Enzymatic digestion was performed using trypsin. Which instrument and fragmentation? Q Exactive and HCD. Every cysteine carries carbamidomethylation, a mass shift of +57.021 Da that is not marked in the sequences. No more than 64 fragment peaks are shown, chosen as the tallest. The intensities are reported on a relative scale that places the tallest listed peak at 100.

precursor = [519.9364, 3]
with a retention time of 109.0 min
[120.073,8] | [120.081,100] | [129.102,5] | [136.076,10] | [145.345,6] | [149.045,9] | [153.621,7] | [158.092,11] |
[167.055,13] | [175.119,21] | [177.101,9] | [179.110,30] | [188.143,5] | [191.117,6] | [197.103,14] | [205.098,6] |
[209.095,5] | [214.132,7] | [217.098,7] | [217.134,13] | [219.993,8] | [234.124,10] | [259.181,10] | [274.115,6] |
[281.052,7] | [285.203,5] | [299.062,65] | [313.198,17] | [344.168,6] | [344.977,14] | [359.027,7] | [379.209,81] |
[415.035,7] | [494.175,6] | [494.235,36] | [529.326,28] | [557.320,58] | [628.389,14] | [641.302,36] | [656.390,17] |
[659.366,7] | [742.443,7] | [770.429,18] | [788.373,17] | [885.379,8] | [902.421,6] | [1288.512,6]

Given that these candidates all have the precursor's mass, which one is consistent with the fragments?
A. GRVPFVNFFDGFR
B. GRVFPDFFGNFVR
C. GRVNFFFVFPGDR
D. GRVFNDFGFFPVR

A
Count the b and y ions that match: 11 for A, 4 for B, 3 for C and 3 for D.

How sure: very high, 99%
Fragment ions:
120.08  immonium F
158.09  y1-NH3
175.12  y1
177.10  internal GF-CO
197.10  b2-NH3
205.10  internal GF
214.13  b2
285.20  a3
313.20  b3
379.21  y3
494.24  y4
529.33  a5
557.32  b5
628.39  a6
641.30  y5
656.39  b6
770.43  b7
788.37  y6
885.38  y7-NH3
902.42  y7